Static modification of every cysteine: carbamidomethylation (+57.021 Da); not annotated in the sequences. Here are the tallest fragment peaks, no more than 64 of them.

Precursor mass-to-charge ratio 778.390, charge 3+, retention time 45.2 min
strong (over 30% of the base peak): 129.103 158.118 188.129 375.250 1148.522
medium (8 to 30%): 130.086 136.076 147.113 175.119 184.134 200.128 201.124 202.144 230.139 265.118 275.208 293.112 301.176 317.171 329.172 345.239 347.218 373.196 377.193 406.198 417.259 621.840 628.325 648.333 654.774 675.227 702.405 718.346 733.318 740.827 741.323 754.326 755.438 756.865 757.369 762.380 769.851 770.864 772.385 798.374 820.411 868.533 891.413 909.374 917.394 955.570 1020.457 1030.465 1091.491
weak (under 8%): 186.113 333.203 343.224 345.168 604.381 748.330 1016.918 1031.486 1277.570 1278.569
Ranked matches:
#1 RKLEEVLSTEGAEENGNSDKK [99%]
Mods: none; Backbone bonds with an ion: 12 of 20; Organism: Homo sapiens; Order not shown by the fragments: R1-V6, G16-D19
Peaks accounted for: [(129.103, "y1-H2O"), (130.086, "y1-NH3"), (147.113, "y1"), (275.208, "y2"), (621.840, "b11++"), (648.333, "y6"), (733.318, "y14++"), (755.438, "b6"), (762.380, "y7"), (772.385, "p-H2O+++"), (868.533, "b7"), (891.413, "y8"), (955.570, "b8"), (1020.457, "y9"), (1091.491, "y10"), (1148.522, "y11"), (1277.570, "y12"), (1278.569, "y12 13C")]

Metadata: The sample material stems from Homo sapiens. The sample: run type: fraction series; strain: HEK293; material: cells; dose: 250 µg peptide; fraction: 03. The peptides come from proteins digested with trypsin. Fragmented using HCD.